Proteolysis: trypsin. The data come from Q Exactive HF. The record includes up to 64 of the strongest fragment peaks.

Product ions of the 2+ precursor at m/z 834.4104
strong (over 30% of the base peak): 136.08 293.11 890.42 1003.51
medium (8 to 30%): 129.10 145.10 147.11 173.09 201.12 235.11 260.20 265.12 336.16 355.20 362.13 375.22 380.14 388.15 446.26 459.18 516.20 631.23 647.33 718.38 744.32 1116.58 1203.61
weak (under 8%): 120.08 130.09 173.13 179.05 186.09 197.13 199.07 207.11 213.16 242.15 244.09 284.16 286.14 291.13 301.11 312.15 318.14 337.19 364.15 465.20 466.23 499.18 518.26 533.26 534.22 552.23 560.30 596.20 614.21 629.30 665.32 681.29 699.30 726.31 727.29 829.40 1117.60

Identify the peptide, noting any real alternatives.
1. TSFESLLGDSANADIK (confidence 99%)

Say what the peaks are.
120.08: F immonium
129.10: y1-H2O
130.09: y1-NH3
147.11: y1
260.20: y2
286.14: int. LGD
301.11: int. NAD
318.14: b3-H2O
336.16: b3
364.15: int. SFE
375.22: y3
388.15: int. DSAN
446.26: y4
465.20: b4
534.22: b5-H2O
552.23: b5
560.30: y5
665.32: b6
718.38: y7
890.42: y9
1003.51: y10
1116.58: y11
1117.60: y11 isotope
1203.61: y12

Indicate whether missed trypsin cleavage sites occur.
Missed cleavages: none.

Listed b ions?
b3, b4, b5 and b6.